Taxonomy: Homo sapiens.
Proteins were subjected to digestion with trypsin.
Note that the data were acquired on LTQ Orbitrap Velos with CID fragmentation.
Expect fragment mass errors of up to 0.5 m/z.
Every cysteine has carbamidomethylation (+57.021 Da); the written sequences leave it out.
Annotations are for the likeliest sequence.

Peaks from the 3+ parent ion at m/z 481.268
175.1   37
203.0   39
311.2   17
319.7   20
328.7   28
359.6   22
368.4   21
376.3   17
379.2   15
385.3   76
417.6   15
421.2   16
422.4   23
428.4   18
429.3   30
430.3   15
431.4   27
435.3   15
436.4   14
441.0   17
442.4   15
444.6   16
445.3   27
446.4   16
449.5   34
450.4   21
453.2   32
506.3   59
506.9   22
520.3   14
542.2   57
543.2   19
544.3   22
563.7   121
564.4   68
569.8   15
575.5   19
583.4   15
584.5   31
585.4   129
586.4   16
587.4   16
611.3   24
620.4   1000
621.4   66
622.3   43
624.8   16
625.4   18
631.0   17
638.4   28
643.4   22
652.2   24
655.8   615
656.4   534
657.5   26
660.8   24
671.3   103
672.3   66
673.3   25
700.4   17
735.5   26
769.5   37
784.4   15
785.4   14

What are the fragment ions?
{"y4": 585.4, "y5 +A": 656.4, "y6 +I": 769.5, "y9^2+ +DIE": 563.7, "y10^2+ +L": 620.4, "y11^2+ +A": 655.8, "b2 +MA": 203.0, "b5 +LDI": 544.3, "b8^2+ +EIA": 429.3, "y5-18": 638.4, "a2": 175.1, "y4 M+1": 586.4, "y5 M+1": 657.5}

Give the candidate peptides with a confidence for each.
#1 MALDIEIATYR[Label:13C(6)15N(4)]K[Label:13C(6)15N(2)], 0.99

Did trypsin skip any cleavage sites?
It has none.

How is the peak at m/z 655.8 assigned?
For m/z 655.8, the assignment is y11^2+: the last 11 residues (ALDIEIATYRK), charge 2+.

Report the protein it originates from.
Vimentin (VIM, P08670), residues 391 to 402; the same sequence is also encoded elsewhere (other genes: 1).